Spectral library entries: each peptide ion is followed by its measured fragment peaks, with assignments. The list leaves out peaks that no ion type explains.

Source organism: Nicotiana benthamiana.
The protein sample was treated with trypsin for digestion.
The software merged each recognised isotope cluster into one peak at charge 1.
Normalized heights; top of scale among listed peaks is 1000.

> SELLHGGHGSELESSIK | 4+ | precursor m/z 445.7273
102.055 = 655 imm. E
110.072 = 540 imm. H
129.102 = 601 y1-H2O
130.086 = 481 y1-NH3
147.113 = 827 y1
173.128 = 212 int SI-CO
189.087 = 988 a2
201.123 = 117 int SI
215.139 = 255 int EL-CO
217.082 = 638 b2
243.134 = 182 int EL
260.197 = 274 y2
330.166 = 255 b3
347.229 = 221 y3
434.261 = 821 y4
545.293 = 225 y5-H2O
563.304 = 493 y5
676.387 = 228 y6
805.428 = 127 y7
860.437 = 109 a9
870.421 = 175 b9-H2O
888.433 = 432 b9
949.484 = 133 y9
957.453 = 202 b10-H2O
975.464 = 204 b10
1076.511 = 218 a11
1086.497 = 386 b11-H2O
1104.507 = 1000 b11
1182.576 = 122 y12-H2O
1200.585 = 361 y12
1217.591 = 193 b12
1319.635 = 352 y13-H2O
1337.644 = 673 y13
1450.728 = 227 y14
1674.845 = 160 y16-H2O
Posterior probability: 99%

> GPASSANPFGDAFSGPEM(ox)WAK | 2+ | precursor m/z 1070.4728
127.087 = 71 a2
129.103 = 46 y1-H2O
147.113 = 84 y1
155.082 = 103 b2
159.092 = 55 imm. W
169.097 = 49 int PA
218.150 = 76 y2
226.119 = 126 b3
238.119 = 49 int PAS-H2O
256.129 = 59 int PAS
295.140 = 75 b4-H2O
313.151 = 119 b4
382.173 = 92 b5-H2O
404.229 = 138 y3
453.210 = 109 b6-H2O
471.220 = 83 b6
551.265 = 84 y4
567.253 = 117 b7-H2O
568.236 = 182 b7-NH3
585.263 = 213 b7
770.384 = 111 y7-CH4SO
777.361 = 93 y6
812.358 = 48 b9-NH3
829.386 = 56 b9
834.382 = 237 y7
857.416 = 122 y8-CH4SO
921.414 = 298 y8
1001.432 = 46 b11
1004.484 = 81 y9-CH4SO
1068.482 = 203 y9
1075.521 = 109 y10-CH4SO
1139.519 = 215 y10
1247.570 = 117 y12-CH4SO
1311.568 = 257 y12
1394.635 = 49 y13-CH4SO
1458.636 = 94 y13
1491.691 = 488 y14-CH4SO
1537.678 = 52 y14-H2O
1555.690 = 1000 y14
1605.735 = 77 y15-CH4SO
1669.732 = 139 y15
1740.767 = 53 y16
2139.945 = 222 prec
Posterior probability: 99%